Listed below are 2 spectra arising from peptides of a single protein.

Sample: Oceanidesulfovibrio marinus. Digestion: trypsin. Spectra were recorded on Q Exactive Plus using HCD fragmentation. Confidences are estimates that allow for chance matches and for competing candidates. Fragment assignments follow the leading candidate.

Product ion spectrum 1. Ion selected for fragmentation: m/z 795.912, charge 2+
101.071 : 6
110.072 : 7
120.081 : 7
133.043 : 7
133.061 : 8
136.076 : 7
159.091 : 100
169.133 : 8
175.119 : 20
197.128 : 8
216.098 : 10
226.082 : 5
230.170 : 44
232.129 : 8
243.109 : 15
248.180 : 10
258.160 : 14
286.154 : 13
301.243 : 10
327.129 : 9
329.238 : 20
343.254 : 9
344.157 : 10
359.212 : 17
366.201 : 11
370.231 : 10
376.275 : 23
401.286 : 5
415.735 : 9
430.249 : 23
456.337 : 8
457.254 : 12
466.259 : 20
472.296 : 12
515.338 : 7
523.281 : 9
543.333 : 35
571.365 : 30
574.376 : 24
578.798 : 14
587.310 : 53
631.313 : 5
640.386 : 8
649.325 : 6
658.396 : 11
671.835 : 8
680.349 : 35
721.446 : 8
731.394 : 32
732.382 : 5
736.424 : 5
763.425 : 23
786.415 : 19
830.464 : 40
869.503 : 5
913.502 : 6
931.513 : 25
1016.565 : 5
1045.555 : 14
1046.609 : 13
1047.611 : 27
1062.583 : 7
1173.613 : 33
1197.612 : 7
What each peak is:
  159.091 imm(W)
  230.170 tag ion
  830.464 b5
  1173.613 b8
  731.394 b4
  571.365 b3
  931.513 b6
  359.212 b1
  1045.555 b7
  472.296 b2
  344.157 internal TNQ
  133.061 y1
  232.129 y2
  133.043 imm(C(cam))
  101.071 imm(Q)
  913.502 b6-H2O
Top hit: [+229.1629]-EIVC[+57.0215]VTNQWVN, high, 99%

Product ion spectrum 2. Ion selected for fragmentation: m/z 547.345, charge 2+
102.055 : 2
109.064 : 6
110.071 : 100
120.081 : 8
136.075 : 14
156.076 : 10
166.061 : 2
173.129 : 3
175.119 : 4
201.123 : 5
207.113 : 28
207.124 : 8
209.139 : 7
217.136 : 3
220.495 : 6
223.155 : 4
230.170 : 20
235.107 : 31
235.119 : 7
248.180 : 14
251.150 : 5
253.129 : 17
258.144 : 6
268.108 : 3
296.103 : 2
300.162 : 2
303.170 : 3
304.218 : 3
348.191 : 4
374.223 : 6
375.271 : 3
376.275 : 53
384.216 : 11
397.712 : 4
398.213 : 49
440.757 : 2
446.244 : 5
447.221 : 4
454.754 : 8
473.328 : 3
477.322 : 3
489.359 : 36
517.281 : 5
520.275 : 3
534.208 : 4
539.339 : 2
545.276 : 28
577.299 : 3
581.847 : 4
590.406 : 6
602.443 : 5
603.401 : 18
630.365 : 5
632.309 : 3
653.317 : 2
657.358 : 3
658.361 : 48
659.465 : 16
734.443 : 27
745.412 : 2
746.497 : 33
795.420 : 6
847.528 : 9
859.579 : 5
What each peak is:
  376.275 y1
  489.359 y2
  746.497 y5
  235.107 b2
  207.113 a2
  230.170 tag ion
  659.465 y4
  136.075 imm(Y)
  258.144 internal ISG
  602.443 y3
  859.579 y6
  348.191 b3
Top hit: AYISGLLK[+229.1629], high, 99%

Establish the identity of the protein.
Glutamine synthetase (DQK91_03950, A0A6P1ZJN8).

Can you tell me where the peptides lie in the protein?
AYISGLLK (274-281), EIVCVTNQWVN (285-295).

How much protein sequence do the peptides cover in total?
A total of 19 of 448 residues (4%).